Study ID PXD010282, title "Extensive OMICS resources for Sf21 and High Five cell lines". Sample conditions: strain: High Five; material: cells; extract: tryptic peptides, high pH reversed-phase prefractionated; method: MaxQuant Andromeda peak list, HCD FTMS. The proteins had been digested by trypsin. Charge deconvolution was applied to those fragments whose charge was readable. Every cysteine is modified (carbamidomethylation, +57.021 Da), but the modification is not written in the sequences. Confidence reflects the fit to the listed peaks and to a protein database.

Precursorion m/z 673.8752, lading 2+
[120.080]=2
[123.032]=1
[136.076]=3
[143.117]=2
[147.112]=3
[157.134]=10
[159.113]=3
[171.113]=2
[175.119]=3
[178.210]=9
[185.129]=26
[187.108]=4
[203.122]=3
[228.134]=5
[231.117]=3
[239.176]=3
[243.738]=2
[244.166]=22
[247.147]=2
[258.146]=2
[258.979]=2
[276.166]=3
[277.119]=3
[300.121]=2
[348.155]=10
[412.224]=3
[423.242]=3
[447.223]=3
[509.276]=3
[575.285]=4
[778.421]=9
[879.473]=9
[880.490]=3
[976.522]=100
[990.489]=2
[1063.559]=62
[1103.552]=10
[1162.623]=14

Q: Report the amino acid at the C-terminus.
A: Arginine [R].

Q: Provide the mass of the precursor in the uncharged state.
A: 1345.736 Da, where the mass equals 2 times (m/z − 1.00728).

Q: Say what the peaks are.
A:
175.119,y1
276.166,y2
423.242,y3
778.421,y6
879.473,y7
976.522,y8
1063.559,y9
1162.623,y10
185.129,b2
157.134,a2
143.117,AV-CO internal
159.113,VS-CO internal
171.113,AV internal
187.108,VS internal
258.146,AVS internal
120.080,imm(F)

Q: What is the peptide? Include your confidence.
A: LAVSPTNQLFTR
Match confidence: 0.99
Also possible: n/a